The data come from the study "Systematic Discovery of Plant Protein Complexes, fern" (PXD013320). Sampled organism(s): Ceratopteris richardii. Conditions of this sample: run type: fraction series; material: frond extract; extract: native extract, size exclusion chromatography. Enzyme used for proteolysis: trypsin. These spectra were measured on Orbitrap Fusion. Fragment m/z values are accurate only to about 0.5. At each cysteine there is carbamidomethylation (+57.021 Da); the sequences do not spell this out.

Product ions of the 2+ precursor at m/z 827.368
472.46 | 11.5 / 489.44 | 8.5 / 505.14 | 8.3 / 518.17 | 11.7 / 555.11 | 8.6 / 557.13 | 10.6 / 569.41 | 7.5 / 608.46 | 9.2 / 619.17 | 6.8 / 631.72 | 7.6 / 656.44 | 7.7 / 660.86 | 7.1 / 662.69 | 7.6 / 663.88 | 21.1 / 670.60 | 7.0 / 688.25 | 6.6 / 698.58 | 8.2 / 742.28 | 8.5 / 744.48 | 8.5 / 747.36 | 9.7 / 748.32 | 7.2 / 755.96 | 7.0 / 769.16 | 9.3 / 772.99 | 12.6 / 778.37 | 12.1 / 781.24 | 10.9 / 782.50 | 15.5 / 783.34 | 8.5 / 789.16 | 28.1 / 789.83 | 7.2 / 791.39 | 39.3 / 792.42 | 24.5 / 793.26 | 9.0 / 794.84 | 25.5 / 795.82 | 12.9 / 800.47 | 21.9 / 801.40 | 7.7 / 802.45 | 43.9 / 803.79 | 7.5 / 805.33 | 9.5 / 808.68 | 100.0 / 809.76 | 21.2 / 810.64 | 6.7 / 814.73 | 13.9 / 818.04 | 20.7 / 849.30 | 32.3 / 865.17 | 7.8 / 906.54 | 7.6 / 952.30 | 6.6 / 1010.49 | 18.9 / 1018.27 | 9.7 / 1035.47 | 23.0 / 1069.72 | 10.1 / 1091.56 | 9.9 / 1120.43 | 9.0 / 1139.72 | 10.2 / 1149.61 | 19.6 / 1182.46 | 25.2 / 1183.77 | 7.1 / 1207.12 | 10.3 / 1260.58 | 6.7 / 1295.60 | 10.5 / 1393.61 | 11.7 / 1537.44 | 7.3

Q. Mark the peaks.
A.
y4	505.14
y7 +TNE	849.30
y9 +SV	1035.47
y9++	518.17
y10 +M[Oxidation]	1182.46
y11 +L	1295.60
b5	472.46
b6 +M[Oxidation]	619.17
b8 +SV	805.33
b9 +T	906.54
b11 +NE	1149.61
b13 +DE	1393.61
b7-H2O	688.25

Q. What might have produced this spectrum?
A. TGAELM[Oxidation]SVTNEDENK, probability 99%

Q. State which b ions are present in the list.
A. b5, b6, b8, b9, b11 and b13.